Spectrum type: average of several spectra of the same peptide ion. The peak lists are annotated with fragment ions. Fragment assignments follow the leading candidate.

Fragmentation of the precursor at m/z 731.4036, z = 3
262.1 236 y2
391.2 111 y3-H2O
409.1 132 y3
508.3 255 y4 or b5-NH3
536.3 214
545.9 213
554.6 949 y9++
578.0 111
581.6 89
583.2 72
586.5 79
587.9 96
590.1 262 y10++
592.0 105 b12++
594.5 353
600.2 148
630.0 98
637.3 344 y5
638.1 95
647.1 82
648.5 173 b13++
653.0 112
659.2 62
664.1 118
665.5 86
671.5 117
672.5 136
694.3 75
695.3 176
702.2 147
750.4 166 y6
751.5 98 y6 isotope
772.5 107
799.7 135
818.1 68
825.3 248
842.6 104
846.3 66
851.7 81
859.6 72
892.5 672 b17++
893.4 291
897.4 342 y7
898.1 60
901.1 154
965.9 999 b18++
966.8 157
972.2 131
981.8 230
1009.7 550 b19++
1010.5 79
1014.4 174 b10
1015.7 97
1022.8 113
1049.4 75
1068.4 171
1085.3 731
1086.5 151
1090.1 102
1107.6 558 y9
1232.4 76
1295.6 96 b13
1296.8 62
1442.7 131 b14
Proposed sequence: LLAINSSSDLAPIFLEVFSR, probability 0.99
Calculated mass: 2191.1889 Da | Share of listed intensity explained: 50% | Bonds covered: 9 of 19 | Source protein: Ubiquitin homeostasis protein lub1 (lub1, O94289) | Organism: Schizosaccharomyces pombe | Stretches of unproven order: L1-L10, E16-V17

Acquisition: Sample from Schizosaccharomyces pombe. For these spectra the fragmentation method was CID. Fragments were measured at unit resolution, so match them within 0.5 m/z.